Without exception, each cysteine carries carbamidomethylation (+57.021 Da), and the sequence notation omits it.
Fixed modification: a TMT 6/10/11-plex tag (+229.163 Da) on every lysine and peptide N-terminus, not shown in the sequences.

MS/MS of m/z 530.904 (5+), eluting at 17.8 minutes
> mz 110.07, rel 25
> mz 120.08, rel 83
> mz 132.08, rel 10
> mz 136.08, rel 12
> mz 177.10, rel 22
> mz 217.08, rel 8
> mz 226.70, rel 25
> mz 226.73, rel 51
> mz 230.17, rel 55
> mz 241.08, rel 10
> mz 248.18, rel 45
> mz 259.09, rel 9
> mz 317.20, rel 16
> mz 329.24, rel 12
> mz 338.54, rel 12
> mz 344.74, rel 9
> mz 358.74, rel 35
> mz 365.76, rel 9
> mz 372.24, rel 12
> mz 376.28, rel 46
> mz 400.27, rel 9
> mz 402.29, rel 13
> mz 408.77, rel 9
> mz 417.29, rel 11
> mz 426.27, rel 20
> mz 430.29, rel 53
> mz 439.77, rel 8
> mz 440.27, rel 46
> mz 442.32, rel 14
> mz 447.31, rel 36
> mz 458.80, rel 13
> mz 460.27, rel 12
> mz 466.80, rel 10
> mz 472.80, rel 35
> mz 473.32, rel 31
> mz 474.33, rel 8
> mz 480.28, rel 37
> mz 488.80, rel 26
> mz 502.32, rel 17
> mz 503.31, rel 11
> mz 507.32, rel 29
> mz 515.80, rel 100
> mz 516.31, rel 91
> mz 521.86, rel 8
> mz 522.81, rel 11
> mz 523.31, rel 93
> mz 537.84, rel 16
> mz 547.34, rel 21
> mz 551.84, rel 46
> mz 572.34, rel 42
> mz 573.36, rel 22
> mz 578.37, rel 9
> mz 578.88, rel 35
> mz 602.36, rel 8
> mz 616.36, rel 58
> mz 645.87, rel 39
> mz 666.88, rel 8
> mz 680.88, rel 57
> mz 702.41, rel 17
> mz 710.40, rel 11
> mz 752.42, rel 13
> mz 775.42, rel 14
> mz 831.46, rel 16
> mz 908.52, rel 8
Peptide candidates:
#1 KAASQSAEEFLASENRPK, firm
Formula: C107[13C]12H195N28[15N]3O36
Calculated mass: 2649.4695 Da
Intensity explained: 46%
Neutral mass: 2649.484 Da
What each peak is:
imm. F: 120.08
internal-SE: 217.08
cleaved tag: 230.17
internal-EE-H2O: 241.08
internal-EE: 259.09
y_4++: 372.24
y_1+: 376.28
b_4++: 408.77
b_5++: 472.80
y_6++: 480.28
b_6-H2O++: 507.32
y_7++: 515.80
y_7++ isotope: 516.31
b_7++: 551.84
y_8++: 572.34
b_8++: 616.36
y_9++: 645.87
b_9++: 680.88
y_10++: 710.40

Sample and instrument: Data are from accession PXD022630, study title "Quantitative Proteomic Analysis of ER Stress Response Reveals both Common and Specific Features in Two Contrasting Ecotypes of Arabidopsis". Origin (species): Arabidopsis thaliana. Sample conditions: material: whole seedlings. The sample was digested using trypsin. Measured on Q Exactive (HCD).